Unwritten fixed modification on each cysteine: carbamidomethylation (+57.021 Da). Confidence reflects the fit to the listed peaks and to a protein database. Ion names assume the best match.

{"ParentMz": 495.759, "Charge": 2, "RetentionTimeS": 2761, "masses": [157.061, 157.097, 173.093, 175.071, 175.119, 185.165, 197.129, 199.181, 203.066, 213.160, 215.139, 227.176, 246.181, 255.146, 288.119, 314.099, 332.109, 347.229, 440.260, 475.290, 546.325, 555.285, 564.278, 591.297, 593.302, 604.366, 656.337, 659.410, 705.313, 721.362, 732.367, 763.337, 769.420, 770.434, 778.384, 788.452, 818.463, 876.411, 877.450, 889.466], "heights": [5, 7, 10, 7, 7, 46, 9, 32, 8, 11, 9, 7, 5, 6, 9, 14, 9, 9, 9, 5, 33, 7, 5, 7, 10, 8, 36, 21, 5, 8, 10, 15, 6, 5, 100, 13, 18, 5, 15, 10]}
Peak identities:
- 175.071: a2
- 203.066: b2
- 246.181: y2
- 314.099: b3-H2O
- 332.109: b3
- 347.229: y3
- 475.290: y4
- 546.325: y5
- 659.410: y6
- 770.434: y7-H2O
- 788.452: y7
Plausible peptides:
#1 N(+0.98)SEIAQTVK | 0.95
Mods: deamidation on N1 | Formula: C41H71N11O17 | Calculated monoisotopic mass: 989.5029 Da | Bond coverage: 6 of 8 | Source protein: Uncharacterized protein aq_1163 (aq_1163, O67227) | Measured neutral mass: 989.503 Da

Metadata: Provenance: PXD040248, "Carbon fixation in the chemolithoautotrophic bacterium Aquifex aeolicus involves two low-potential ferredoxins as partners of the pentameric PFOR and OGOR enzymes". Biological source: Aquifex aeolicus. Recorded for this sample: strain: VF5; material: cells; medium: SME mineral medium with thiosulfate under H2/CO2; time: late exponential phase; extract: total protein extract (5% SDS), S-Trap digestion. Proteins were subjected to digestion with trypsin. Mass spectrometer: Q Exactive. Fragmentation method: HCD.